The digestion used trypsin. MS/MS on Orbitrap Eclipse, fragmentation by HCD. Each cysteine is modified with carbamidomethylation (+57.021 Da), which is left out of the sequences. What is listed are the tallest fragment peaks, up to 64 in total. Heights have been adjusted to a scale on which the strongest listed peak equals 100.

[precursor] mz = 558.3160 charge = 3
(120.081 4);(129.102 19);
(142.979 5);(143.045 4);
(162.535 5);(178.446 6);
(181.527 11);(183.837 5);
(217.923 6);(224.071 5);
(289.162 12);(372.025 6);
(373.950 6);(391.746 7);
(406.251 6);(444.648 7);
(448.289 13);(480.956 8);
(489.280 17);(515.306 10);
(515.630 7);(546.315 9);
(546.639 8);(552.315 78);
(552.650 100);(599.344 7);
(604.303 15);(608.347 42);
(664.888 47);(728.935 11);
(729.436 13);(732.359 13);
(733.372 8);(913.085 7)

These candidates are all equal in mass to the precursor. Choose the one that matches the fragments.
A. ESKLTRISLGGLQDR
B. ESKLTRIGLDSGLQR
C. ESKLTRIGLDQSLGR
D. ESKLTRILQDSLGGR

D = ESKLTRILQDSLGGR. Matched ions (b and y): 3 for A, 3 for B, 3 for C and 7 for D.

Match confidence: very strong
Explained peaks: 552.650 = precursor-NH3+++ | 552.315 = precursor-H2O+++ | 664.888 = y12++ | 608.347 = y11++ | 489.280 = y5 | 604.303 = y6 | 729.436 = y13++ isotope | 732.359 = y7 | 289.162 = y3 | 728.935 = y13++ | 515.306 = y14+++ | 599.344 = y11-H2O++